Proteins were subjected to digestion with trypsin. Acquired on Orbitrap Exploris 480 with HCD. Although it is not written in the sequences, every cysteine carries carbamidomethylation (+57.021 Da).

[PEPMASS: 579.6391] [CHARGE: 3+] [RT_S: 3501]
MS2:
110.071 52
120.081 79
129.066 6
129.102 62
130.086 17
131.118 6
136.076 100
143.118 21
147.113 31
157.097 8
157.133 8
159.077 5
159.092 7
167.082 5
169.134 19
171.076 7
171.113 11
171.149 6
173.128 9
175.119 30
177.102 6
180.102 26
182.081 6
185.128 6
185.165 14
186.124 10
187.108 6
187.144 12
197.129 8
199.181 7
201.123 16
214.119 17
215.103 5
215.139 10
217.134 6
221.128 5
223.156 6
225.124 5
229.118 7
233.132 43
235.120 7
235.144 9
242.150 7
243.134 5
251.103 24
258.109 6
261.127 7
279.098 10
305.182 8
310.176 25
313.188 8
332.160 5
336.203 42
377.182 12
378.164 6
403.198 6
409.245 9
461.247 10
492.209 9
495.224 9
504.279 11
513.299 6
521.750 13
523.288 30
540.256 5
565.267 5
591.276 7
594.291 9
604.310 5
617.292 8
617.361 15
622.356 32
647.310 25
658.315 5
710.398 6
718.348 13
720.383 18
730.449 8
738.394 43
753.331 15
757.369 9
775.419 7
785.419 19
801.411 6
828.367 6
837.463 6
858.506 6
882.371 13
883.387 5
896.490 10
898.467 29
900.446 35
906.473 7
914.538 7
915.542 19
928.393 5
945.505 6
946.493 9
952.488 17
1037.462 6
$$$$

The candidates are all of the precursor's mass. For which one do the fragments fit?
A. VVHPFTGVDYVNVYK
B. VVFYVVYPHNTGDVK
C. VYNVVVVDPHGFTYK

Answer: A
Count the b and y ions that match: 12 for A, 1 for B and 3 for C.

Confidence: 0.99
Annotation:
110.071: Imm-H
120.081: Imm-F
129.102: y(1)-H2O
130.086: y(1)-NH3
136.076: Imm-Y
147.113: y(1)
171.149: a(2)
217.134: b(4) 2+
310.176: y(2)
313.188: int. VNV
336.203: b(3)
377.182: int. YVN
378.164: int. VDY
403.198: int. PFTG
409.245: y(3)
492.209: int. DYVN
523.288: y(4)
617.292: int. PFTGVD
622.356: y(5)
710.398: a(7)
720.383: b(7)-H2O
738.394: b(7)
785.419: y(6)
837.463: b(8)
900.446: y(7)
952.488: b(9)